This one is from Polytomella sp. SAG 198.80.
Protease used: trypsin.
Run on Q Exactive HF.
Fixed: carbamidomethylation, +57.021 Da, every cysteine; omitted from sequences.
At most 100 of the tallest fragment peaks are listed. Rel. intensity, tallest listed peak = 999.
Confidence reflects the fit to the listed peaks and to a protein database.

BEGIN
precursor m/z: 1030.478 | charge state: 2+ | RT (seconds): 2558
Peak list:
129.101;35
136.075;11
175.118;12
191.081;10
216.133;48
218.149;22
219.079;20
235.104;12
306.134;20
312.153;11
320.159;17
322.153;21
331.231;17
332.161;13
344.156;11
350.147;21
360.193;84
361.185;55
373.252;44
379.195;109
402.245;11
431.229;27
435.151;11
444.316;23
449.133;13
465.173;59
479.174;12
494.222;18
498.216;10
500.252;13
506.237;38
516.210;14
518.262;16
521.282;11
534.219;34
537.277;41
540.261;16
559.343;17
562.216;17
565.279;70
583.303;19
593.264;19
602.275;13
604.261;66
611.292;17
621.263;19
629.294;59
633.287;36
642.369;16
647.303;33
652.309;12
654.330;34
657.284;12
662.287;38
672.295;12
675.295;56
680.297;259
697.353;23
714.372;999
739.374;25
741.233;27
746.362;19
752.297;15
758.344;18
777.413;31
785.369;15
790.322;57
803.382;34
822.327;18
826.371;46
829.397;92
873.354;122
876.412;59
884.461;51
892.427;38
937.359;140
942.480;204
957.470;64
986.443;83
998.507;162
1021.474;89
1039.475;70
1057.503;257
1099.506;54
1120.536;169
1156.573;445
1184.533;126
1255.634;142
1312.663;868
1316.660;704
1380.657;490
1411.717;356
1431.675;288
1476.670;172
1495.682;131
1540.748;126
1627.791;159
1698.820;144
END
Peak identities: 1316.660 -> y12-CH4SO+, 1380.657 -> y12+, 680.297 -> b5+, 1120.536 -> y10-CH4SO+, 1495.682 -> y13+, 1184.533 -> y10+, 379.195 -> b3+, 1021.474 -> y9+, 1039.475 -> b8+, 565.279 -> b4+, 876.412 -> b7+, 361.185 -> b3-H2O+, 216.133 -> b2+, 537.277 -> a4+, 662.287 -> b5-H2O+, 892.427 -> y8+, 129.101 -> y1-H2O+, 777.413 -> y7+, 444.316 -> y4+, 218.149 -> y2+, 331.231 -> y3+, 559.343 -> y5+, 136.075 -> Y immonium
Candidate peptides:
- SKYWDPVYEDAM[Oxidation]DLIAK: near certain
Modifications: oxidation on M12; Molecular formula: C94H138N20O30S; Monoisotopic mass: 2058.9608 Da; Explained intensity: 30%; Bonds covered: 12 of 16; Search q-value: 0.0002; From protein: Citrate synthase (PPAR00522_LOCUS15355, A0A6U0X887); Location: 194-210; Neutral mass: 2058.941 Da
Looks chimeric with: VIM[Oxidation]ASEVGVVDIDPEDVVR, 2+, precursor 1029.52. Ions: 175.118 -> y1+, 360.193 -> b3+, 373.252 -> y3+, 431.229 -> b4+, 518.262 -> b5+, 647.303 -> b6+, 714.372 -> y6+, 829.397 -> y7+, 942.480 -> y8+, 1057.503 -> y9+, 1156.573 -> y10+, 1255.634 -> y11+, 1312.663 -> y12+